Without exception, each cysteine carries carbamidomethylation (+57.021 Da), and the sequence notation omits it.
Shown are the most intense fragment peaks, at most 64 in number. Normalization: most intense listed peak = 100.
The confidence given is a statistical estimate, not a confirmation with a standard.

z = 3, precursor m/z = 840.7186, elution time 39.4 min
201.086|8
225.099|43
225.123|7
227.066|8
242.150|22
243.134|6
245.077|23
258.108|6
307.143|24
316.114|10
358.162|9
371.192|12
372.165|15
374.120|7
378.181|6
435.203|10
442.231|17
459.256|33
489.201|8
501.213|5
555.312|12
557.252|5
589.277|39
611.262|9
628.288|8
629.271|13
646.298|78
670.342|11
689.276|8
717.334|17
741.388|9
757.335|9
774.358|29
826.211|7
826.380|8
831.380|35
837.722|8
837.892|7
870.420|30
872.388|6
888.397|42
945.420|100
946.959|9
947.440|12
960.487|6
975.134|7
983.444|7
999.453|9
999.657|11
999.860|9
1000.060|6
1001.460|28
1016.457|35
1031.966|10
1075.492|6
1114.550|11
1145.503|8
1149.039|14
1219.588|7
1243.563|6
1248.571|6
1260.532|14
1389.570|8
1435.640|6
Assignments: none made
Top candidate: none found

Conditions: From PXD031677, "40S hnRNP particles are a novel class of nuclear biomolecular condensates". Source species: Homo sapiens. Protease for the digest: trypsin.